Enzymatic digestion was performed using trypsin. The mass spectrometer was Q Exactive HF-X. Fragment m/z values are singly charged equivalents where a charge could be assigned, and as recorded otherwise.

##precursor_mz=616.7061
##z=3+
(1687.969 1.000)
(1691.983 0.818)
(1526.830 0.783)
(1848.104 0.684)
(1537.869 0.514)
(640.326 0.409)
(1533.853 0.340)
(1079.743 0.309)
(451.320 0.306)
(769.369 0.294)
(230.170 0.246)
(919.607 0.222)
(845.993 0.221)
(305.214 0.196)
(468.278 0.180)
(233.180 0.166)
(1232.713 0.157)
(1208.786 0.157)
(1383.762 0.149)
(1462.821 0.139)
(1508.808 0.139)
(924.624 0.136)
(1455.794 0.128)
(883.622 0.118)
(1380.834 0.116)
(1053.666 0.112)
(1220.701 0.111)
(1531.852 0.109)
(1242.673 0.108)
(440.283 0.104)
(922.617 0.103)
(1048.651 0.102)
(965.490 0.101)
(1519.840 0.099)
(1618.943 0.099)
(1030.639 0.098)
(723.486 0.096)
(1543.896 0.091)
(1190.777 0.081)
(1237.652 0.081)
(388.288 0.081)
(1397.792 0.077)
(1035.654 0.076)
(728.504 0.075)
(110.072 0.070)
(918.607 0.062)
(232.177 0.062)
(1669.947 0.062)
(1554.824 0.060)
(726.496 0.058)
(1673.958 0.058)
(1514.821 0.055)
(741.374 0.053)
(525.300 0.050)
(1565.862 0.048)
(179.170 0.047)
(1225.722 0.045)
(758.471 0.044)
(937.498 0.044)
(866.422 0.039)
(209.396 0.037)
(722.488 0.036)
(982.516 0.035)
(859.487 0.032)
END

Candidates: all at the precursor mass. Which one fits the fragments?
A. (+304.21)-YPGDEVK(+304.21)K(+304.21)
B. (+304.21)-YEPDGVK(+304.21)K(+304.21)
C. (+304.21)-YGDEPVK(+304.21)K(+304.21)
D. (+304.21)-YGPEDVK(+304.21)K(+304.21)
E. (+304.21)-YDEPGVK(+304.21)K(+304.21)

C = (+304.21)-YGDEPVK(+304.21)K(+304.21). Matched b and y ions per candidate: 7 for A, 7 for B, 12 for C, 8 for D and 7 for E.

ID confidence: 99%
Peak annotations:
305.21,whole tag
440.28,a1
451.32,y1
468.28,b1
525.30,b2
640.33,b3
741.37,a4
758.47,int EPVK(+304.21)
769.37,b4
866.42,b5
883.62,y2
937.50,a6
965.49,b6
1079.74,y4
1190.78,y5-H2O
1208.79,y5
1380.83,y7
1397.79,b7
1848.10,precursor